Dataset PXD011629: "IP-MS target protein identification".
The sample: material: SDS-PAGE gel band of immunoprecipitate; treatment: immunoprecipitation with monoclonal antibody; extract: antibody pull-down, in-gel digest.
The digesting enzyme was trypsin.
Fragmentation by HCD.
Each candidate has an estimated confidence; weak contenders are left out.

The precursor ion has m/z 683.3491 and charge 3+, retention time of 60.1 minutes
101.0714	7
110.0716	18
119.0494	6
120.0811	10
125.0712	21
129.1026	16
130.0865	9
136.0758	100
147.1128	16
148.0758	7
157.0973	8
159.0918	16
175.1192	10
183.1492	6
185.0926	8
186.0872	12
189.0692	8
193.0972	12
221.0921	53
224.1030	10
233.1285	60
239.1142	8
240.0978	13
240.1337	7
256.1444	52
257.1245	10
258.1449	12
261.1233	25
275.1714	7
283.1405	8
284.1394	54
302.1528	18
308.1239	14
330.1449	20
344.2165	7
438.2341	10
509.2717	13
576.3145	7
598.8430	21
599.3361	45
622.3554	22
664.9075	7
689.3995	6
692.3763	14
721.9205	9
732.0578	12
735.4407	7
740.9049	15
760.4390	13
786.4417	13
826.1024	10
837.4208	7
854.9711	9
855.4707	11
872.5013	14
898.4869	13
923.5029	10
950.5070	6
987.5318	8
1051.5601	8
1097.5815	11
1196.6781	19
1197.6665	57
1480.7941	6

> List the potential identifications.
YGSPYPWPLN(+0.98)HILAYQK, very strong

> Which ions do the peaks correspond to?
  101.07 imm. Q
  110.07 imm. H
  129.10 y1-H2O
  130.09 y1-NH3
  136.08 imm. Y
  147.11 y1
  157.10 internal SP-CO
  159.09 imm. W
  185.09 internal SP
  193.10 a2
  221.09 b2
  233.13 internal PY-CO
  256.14 internal PW-CO
  258.14 y2-NH3
  261.12 internal PY
  275.17 y2
  284.14 internal PW
  308.12 b3
  438.23 y3
  509.27 y4
  576.31 internal PLN(+0.98)HI
  599.34 y10++
  622.36 y5
  689.40 internal PLN(+0.98)HIL
  692.38 y11++
  735.44 y6
  740.90 y12++
  855.47 y7-NH3
  872.50 y7
  987.53 y8
  1197.67 y10
  1480.79 y12